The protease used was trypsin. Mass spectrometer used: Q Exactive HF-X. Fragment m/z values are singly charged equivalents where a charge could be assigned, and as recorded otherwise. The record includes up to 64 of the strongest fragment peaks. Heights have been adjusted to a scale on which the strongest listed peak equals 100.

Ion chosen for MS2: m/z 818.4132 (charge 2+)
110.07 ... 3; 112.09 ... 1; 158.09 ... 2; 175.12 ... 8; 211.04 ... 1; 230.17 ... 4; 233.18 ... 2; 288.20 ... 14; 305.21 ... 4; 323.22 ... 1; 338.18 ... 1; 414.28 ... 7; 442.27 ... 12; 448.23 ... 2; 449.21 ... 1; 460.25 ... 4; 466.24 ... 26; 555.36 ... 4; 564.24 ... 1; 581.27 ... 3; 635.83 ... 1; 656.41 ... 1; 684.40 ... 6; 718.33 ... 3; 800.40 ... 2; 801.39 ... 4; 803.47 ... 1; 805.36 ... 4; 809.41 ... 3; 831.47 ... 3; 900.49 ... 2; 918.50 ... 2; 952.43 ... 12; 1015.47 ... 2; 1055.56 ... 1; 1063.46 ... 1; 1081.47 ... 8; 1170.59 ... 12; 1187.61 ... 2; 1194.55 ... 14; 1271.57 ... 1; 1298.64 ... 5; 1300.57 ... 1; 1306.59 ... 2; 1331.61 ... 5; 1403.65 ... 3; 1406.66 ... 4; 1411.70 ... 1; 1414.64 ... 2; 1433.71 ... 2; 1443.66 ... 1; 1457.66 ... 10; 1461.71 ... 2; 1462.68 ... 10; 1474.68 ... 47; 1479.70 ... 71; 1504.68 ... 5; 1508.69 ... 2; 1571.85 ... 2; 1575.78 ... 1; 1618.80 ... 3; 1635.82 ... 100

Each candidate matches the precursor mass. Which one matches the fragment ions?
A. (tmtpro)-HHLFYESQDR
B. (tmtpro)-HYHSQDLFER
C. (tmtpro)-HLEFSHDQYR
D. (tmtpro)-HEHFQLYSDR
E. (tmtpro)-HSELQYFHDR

Answer: C

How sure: 99%
Peak identities: y1 (175.12) | y2 (338.18) | y3 (466.24) | y4 (581.27) | y5 (718.33) | y6 (805.36) | y7 (952.43) | y8 (1081.47) | y9 (1194.55) | b1 (442.27) | b2 (555.36) | b3 (684.40) | b4 (831.47) | b5 (918.50) | b6 (1055.56) | b7 (1170.59) | b8 (1298.64) | b9 (1461.71) | y1-NH3 (158.09) | y3-H2O (448.23) | y3-NH3 (449.21) | y4-NH3 (564.24) | y8-H2O (1063.46) | b5-H2O (900.49) | a1 (414.28) | a3 (656.41) | a4 (803.47) | a9 (1433.71) | precursor-H2O²⁺ (809.41) | precursor (1635.82) | H immonium (110.07) | R-NH3 immonium (112.09) | tag ion (305.21)